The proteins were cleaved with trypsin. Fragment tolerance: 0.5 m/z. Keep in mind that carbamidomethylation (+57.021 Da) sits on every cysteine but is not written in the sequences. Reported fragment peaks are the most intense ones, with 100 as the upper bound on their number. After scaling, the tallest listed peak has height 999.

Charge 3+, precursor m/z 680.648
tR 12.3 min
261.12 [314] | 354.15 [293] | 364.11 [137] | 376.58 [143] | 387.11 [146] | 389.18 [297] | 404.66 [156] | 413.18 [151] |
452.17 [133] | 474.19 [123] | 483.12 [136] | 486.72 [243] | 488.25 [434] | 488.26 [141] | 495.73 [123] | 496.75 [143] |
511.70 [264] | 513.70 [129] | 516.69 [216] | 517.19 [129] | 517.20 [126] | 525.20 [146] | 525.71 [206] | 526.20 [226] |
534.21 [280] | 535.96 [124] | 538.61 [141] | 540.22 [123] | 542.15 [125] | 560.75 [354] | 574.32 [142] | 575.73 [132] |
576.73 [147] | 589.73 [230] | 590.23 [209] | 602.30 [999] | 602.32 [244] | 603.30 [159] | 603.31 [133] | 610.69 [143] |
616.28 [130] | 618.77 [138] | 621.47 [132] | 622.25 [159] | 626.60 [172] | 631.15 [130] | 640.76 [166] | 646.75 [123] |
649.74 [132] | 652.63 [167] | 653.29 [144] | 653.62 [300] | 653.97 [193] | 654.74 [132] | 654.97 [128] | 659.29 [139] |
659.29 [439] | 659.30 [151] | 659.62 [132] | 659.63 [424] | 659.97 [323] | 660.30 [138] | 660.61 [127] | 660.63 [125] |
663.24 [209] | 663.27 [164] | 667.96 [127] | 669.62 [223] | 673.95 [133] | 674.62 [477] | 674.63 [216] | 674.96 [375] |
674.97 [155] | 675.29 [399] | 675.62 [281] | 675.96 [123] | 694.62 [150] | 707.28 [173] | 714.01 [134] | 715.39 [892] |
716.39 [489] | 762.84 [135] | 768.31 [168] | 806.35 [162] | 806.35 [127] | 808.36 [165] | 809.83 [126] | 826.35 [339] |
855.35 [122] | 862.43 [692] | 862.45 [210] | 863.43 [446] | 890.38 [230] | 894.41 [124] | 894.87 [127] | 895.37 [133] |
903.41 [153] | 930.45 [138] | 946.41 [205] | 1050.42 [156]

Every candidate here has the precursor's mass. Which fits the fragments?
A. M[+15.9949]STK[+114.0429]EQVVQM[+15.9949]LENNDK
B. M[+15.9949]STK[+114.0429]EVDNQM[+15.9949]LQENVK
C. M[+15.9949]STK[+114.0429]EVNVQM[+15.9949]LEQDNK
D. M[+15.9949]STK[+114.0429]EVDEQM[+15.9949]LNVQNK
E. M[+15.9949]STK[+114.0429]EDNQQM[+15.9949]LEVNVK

D. Totals of matched b and y ions: 8 for A, 5 for B, 10 for C, 18 for D and 4 for E.

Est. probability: 99%
What each peak is: [(261.12, "y2"), (389.18, "y3"), (488.25, "y4"), (602.30, "y5"), (715.39, "y6"), (862.43, "y7"), (495.73, "y8++"), (560.75, "y9++"), (707.28, "b5"), (354.15, "b5++"), (806.35, "b6"), (1050.42, "b8"), (525.71, "b8++"), (589.73, "b9++"), (663.24, "b10++"), (826.35, "b13++"), (890.38, "b14++"), (903.41, "y14++ or b7-H2O"), (674.62, "parent-H2O+++"), (716.39, "y6 M+1")]